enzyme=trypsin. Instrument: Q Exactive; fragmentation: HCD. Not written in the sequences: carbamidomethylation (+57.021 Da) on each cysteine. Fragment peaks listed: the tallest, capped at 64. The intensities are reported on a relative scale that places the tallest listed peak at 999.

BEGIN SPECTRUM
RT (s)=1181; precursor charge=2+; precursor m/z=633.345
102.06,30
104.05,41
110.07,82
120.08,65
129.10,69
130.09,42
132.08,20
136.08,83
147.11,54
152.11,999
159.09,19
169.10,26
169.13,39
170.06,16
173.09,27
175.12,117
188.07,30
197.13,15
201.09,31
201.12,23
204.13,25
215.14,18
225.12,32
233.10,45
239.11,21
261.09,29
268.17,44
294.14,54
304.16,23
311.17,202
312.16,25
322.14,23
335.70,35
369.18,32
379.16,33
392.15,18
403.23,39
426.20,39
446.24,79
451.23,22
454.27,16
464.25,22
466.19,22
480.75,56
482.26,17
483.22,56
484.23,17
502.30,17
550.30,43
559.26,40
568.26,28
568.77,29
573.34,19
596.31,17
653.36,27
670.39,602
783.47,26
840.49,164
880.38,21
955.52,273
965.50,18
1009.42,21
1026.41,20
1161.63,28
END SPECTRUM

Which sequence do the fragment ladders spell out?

The uncharged mass of the precursor at m/z 633.345 (2+) is 1264.675 Da.

With water plus a proton (19.018) as the starting point, the y ladder from the C-terminus reads:
y1 175.12: +156.10 = R
y2 304.16: +129.04 = E
y3 403.23: +99.07 = V
y4 502.30: +99.07 = V
y5 573.34: +71.04 = A
y6 670.39: +97.05 = P
y7 783.47: +113.08 = L/I
y8 840.49: +57.02 = G
y9 955.52: +115.03 = D
Whole peptide (MH+) minus the last y ion: 310.16 = residues not identified by this step

Here is the b series, read from the N-terminus and starting from a proton (1.007):
b(n) 311.17: +310.16 = residues not identified by this step
b(n) 426.20: +115.03 = D
b(n) 483.22: +57.02 = G
b(n) 596.31: +113.09 = L/I

Putting the steps together: <310.16>DGLPAVVER. This is not a full sequence. Read L as L or I.

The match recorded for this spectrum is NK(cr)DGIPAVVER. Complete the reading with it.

- NK(cr): calculated 310.164, observed 310.16
Total: 1264.678 Da calculated, 1264.675 Da from the precursor.

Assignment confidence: near certain, 99%
Peak assignments:
immonium E	102.06
int PA	169.10
y1	175.12
int GIP	268.17
b2-17	294.14
y2	304.16
b2	311.17
int K(cr)D	312.16
y6(2+)	335.70
int K(cr)DG	369.18
y3	403.23
b3	426.20
b4-17	466.19
b4	483.22
y4	502.30
y5	573.34
b5	596.31
y6-17	653.36
y6	670.39
y7	783.47
y8	840.49
y9	955.52